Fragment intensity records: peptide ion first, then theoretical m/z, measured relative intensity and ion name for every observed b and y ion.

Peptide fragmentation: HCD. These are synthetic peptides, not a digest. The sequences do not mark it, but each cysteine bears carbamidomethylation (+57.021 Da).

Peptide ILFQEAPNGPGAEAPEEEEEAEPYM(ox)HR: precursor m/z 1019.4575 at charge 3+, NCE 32
> 175.1190 221 y1
> 227.1754 610 b2
> 312.1779 193 y2
> 360.1683 102 y5++
> 374.2438 113 b3
> 502.3024 61 b4
> 622.2766 52 y4
> 631.3450 108 b5
> 719.3293 999 y5
> 831.3411 156 y13++
> 848.3719 248 y6
> 866.8596 94 y14++
> 919.4091 243 y7
> 970.4993 70 b9
> 1043.9365 108 y18++
> 1048.4517 169 y8
> 1072.4473 117 y19++
> 1177.4943 134 y9
> 1177.9951 317 y21++
> 1213.5137 108 y22++
> 1306.5369 85 y10
> 1435.5795 49 y11
> 1661.6748 304 y13
> 1732.7119 92 y14

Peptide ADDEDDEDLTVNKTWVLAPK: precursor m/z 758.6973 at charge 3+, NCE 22
> 187.0713 336 b2
> 244.1656 68 y2
> 302.0983 161 b3
> 315.2027 36 y3
> 428.2867 24 y4
> 431.1409 118 b4
> 527.3552 30 y5
> 528.8137 45 y9++
> 546.1678 83 b5
> 578.3478 38 y10++
> 628.8717 133 y11++
> 661.1948 25 b6
> 685.4138 71 y12++
> 713.4344 16 y6
> 742.9272 110 y13++
> 790.2374 15 b7
> 807.4485 125 y14++
> 814.4822 46 y7
> 864.9620 302 y15++
> 922.4755 903 y16++
> 986.9968 358 y17++
> 1018.3483 19 b9
> 1044.5103 999 y18++
> 1102.0237 177 y19++

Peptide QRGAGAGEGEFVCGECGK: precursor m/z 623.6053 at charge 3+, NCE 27
> 147.1128 9 y1
> 204.1343 48 y2
> 285.1670 10 b2
> 299.6564 7 b7++
> 355.6335 147 y6++
> 364.1649 138 y3
> 392.6884 86 b9++
> 405.1677 158 y7++
> 413.2256 27 b4
> 457.2097 328 b10++
> 470.2470 12 b5
> 478.7019 134 y8++
> 493.2075 39 y4
> 530.7440 237 b11++
> 541.2841 117 b6
> 550.2290 348 y5
> 571.7339 10 y10++
> 580.2782 70 b12++
> 598.3056 104 b7
> 660.2935 15 b13++
> 710.2596 999 y6
> 727.3482 236 b8
> 753.3255 9 b15++
> 784.3696 140 b9
> 809.3281 514 y7
> 913.4122 540 b10
> 956.3964 360 y8
> 1060.4806 223 b11
> 1085.4391 51 y9
> 1142.4604 89 y10
> 1159.5491 87 b12

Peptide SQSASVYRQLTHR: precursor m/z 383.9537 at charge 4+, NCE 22
> 156.5926 7 y2++
> 175.1190 52 y1
> 207.1164 20 y3++
> 216.0979 165 b2
> 303.1299 10 b3
> 312.1779 59 y2
> 325.1824 11 y7+++
> 358.2052 48 y8+++
> 387.2159 92 y9+++
> 405.7383 46 y6++
> 410.8949 57 y10+++
> 413.2256 70 y3
> 439.9056 129 y11+++
> 482.5918 7 y12+++
> 487.2700 396 y7++
> 526.3096 28 y4
> 536.8041 196 y8++
> 580.3202 999 y9++
> 615.8387 108 y10++
> 654.3682 13 y5
> 659.3547 7 y11++

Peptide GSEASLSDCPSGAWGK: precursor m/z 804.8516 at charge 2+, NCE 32
> 145.0608 147 b2
> 147.1128 82 y1
> 204.1343 356 y2
> 274.1034 270 b3
> 345.1405 135 b4
> 390.2136 488 y3
> 431.6974 12 y8++
> 432.1725 115 b5
> 461.2507 110 y4
> 518.2722 194 y5
> 532.7269 12 y10++
> 545.2566 42 b6
> 589.2690 12 y11++
> 605.3042 74 y6
> 632.2886 18 b7
> 668.3035 7 y13++
> 702.3569 706 y7
> 747.3156 15 b8
> 862.3876 424 y8
> 907.3462 9 b9
> 977.4146 359 y9
> 1064.4465 999 y10
> 1177.5306 334 y11
> 1219.4895 7 b13
> 1264.5626 372 y12
> 1335.5997 107 y13

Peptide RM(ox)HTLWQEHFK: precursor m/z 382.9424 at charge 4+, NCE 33
> 147.1128 764 y1
> 216.1237 230 y3++
> 221.1050 650 b3++
> 271.6288 423 b4++
> 294.1812 999 y2
> 304.1438 203 b2
> 328.1709 88 b5++
> 409.2086 80 y9+++
> 412.5294 27 b9+++
> 421.2105 140 b6++
> 431.2401 708 y3
> 437.7140 177 y6++
> 441.2027 659 b3
> 485.2398 71 b7++
> 542.2504 380 b4
> 549.7611 23 b8++
> 560.2827 437 y4
> 655.3344 299 b5
> 688.3413 350 y5
> 841.4138 91 b6
> 874.4206 354 y6

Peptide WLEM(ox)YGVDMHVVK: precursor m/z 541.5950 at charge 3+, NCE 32
> 147.1128 543 y1
> 173.1284 59 y3++
> 241.6579 81 y4++
> 246.1812 325 y2
> 300.1707 246 b2
> 307.1782 263 y5++
> 345.2496 209 y3
> 364.6916 164 y6++
> 414.2258 85 y7++
> 429.2133 131 b3
> 442.7366 116 y8++
> 482.3085 332 y4
> 524.2682 167 y9++
> 576.2487 233 b4
> 597.7859 203 y10++
> 613.3490 414 y5
> 639.7678 36 b10++
> 662.3073 105 y11++
> 718.8492 123 y12++
> 728.3760 999 y6
> 796.3334 60 b6
> 827.4444 270 y7
> 884.4658 642 y8
> 895.4019 23 b7
> 1047.5292 441 y9
> 1141.4692 24 b9
> 1194.5646 55 y10